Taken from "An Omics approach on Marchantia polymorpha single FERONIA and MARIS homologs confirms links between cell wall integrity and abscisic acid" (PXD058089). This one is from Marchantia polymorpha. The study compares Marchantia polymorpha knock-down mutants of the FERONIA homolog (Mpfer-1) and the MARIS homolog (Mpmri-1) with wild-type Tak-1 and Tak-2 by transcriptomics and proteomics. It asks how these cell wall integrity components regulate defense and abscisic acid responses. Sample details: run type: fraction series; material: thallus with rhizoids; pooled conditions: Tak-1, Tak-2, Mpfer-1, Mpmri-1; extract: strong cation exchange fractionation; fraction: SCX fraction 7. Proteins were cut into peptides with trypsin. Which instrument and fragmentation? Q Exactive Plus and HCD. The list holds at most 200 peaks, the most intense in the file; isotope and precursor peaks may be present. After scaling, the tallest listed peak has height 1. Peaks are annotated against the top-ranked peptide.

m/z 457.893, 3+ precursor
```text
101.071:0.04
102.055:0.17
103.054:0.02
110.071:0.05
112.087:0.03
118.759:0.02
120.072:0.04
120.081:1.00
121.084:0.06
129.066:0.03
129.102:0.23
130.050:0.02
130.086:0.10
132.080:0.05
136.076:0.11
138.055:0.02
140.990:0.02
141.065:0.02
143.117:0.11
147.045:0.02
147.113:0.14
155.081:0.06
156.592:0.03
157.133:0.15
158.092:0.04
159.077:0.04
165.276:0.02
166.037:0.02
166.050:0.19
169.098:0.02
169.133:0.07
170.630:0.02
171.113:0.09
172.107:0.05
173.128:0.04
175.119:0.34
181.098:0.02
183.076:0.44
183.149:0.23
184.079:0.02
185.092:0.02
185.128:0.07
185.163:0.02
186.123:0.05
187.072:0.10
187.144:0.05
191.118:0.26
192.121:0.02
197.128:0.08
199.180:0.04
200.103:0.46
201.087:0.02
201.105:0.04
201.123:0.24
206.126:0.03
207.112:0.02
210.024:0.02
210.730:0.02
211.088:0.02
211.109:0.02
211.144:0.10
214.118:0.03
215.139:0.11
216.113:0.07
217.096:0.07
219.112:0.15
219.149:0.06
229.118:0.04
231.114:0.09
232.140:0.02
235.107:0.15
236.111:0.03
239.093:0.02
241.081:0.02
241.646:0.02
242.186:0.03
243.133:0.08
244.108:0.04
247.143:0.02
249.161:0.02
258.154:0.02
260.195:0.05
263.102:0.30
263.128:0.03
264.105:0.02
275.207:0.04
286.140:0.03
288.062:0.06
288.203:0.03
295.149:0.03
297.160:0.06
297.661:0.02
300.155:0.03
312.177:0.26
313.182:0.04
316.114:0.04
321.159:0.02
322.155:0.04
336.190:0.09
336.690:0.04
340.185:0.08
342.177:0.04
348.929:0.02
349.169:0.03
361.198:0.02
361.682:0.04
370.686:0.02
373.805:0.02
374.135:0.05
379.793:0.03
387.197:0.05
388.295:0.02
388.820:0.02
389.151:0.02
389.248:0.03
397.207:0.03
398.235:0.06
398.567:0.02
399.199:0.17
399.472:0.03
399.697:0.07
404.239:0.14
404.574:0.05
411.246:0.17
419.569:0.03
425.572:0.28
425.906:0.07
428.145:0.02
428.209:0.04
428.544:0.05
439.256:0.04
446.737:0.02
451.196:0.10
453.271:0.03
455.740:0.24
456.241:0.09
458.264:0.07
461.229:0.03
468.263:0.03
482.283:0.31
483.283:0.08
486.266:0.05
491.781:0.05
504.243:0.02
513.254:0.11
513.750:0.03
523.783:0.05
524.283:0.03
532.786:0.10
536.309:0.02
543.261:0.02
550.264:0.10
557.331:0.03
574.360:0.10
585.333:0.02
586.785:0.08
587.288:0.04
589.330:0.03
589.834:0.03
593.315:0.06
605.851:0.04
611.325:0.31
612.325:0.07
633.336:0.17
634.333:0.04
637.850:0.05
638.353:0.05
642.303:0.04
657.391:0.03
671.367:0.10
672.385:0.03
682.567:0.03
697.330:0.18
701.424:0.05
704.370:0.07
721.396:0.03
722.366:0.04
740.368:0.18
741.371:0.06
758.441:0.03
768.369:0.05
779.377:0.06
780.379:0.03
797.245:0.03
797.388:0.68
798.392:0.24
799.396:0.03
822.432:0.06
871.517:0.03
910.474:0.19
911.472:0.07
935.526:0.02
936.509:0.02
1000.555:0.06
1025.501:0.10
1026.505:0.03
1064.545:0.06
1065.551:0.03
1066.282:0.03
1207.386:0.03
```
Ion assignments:
ion	m/z
y1+ +R	175.12
y2+ +H	312.18
y2++	156.59
y3+ +V	411.25
y3++	206.13
y4+ +A	482.28
y4++	241.65
y5+ +E	611.33
y6+ +E	740.37
y6++	370.69
y7+ +G	797.39
y7++	399.20
y8+ +L	910.47
y8++	455.74
y9+ +D	1025.50
y9++	513.25
y10++ +F	586.79
b2+ +AQ	200.10
y1-NH3+	158.09
y2-NH3+	295.15
y5-H2O+	593.32
y5-H2O++	297.16
y6-H2O++	361.68
y7-H2O+	779.38
y8-H2O++	446.74
y9-H2O++	504.24
y11-NH3++	642.30
b2-NH3+	183.08
a2+	172.11
int LG-CO	143.12
int GE-CO	159.08
int LG	171.11
int GE	187.07
int EA	201.09
int DL-CO	201.12
int DL	229.12
int FD-CO	235.11
int FD	263.10
int DLG	286.14
int LGE	300.16
int GEE	316.11
Imm-Q	101.07
Imm-E	102.06
Imm-H	110.07
Imm-R-NH3	112.09
Imm-F	120.08
Imm-F isotope	121.08
b2-NH3+ isotope	184.08
b2+ isotope	201.11
int FD-CO isotope	236.11
int FD isotope	264.11
y5-H2O++ isotope	297.66
y2+ isotope	313.18
y7++ isotope	399.70
y8++ isotope	456.24
y4+ isotope	483.28
y9++ isotope	513.75
y10++ isotope	587.29
y5+ isotope	612.33
y6+ isotope	741.37
y7-H2O+ isotope	780.38
y7+ isotope	798.39
y7+ 2nd isotope	799.40
y8+ isotope	911.47
y9+ isotope	1026.51
Top hit: AQFDLGEEAVHR
Confidence: almost certain
Modifications: none; Chemical formula: C59H90N18O20; Calculated monoisotopic mass: 1370.6579 Da; Bond coverage: 10 of 11; Order not shown by the fragments: A1-Q2
Probably co-isolated: VPIEITM[Oxidation]GELKK (3+), giving y1+ 147.11, b2+ 197.13, y2+ 275.21, y3+ 388.30, b4+ 439.26, y5+ 574.36, y7+ 822.43, y8+ 935.53